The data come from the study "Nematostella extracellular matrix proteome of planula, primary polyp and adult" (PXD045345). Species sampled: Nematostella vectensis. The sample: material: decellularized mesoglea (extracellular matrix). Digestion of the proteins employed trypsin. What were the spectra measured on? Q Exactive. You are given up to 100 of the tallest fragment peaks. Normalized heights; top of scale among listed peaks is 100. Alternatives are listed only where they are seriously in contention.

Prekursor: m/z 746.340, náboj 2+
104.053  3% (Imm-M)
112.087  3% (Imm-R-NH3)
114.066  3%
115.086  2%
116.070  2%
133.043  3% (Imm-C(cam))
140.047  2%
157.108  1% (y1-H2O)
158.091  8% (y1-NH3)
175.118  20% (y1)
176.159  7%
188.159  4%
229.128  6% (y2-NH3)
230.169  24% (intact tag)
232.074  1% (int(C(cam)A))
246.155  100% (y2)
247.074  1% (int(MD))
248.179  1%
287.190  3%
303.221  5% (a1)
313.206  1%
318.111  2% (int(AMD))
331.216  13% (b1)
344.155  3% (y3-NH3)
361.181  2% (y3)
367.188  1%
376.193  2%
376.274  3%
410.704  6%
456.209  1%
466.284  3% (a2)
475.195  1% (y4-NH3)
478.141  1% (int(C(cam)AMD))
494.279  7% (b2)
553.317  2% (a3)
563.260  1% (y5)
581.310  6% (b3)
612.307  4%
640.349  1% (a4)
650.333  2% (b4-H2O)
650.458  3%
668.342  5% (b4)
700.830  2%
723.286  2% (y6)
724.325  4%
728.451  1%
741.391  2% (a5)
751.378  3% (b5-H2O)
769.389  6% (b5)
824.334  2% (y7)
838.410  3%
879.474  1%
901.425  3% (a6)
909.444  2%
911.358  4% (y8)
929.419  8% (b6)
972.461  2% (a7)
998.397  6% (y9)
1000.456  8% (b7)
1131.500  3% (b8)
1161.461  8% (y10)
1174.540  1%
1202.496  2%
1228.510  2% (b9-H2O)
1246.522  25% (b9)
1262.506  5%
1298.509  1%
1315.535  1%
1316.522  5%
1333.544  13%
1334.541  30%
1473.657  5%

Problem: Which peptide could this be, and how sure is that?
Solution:
1. (tmt)-TYSSTC(cam)AMDAR, 99%

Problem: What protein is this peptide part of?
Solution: Kazal-like domain-containing protein (NEMVEDRAFT_v1g56333, A7S7E4), residues 128 to 138.